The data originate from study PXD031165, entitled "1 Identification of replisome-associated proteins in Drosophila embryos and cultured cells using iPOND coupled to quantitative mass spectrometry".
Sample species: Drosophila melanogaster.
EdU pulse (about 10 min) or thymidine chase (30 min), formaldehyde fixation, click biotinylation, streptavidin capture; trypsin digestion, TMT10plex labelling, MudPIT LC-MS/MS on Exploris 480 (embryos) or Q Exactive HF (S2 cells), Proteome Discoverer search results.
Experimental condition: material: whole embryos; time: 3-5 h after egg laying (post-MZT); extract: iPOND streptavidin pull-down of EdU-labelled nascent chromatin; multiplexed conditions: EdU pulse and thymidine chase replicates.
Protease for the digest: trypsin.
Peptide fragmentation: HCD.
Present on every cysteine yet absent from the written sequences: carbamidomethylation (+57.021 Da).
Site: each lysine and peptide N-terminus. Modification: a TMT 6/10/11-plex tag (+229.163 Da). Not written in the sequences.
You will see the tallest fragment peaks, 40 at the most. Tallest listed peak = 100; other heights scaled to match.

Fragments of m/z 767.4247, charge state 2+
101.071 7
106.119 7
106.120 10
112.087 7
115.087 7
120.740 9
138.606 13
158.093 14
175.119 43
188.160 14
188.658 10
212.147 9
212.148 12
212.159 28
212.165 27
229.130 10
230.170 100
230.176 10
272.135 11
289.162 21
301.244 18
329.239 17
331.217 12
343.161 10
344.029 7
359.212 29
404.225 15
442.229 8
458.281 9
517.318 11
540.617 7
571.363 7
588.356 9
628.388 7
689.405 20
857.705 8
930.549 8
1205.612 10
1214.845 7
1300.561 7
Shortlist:
1) VSTATVAAAESAAR, 99%
Modifications: only the fixed ones; Error: -0.8 ppm; Backbone bonds with an ion: 7 of 13; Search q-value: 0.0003; Measured neutral mass: 1532.835 Da
Marked peaks: y1 = 175.12, y4 = 404.23, y13 = 1205.61, b1 = 329.24, b3 = 517.32, b4 = 588.36, b5 = 689.41, b8 = 930.55, y1-NH3 = 158.09, y2-NH3 = 229.13, a1 = 301.24, AAAE internal = 343.16, Imm-R-NH3 = 112.09, intact tag = 230.17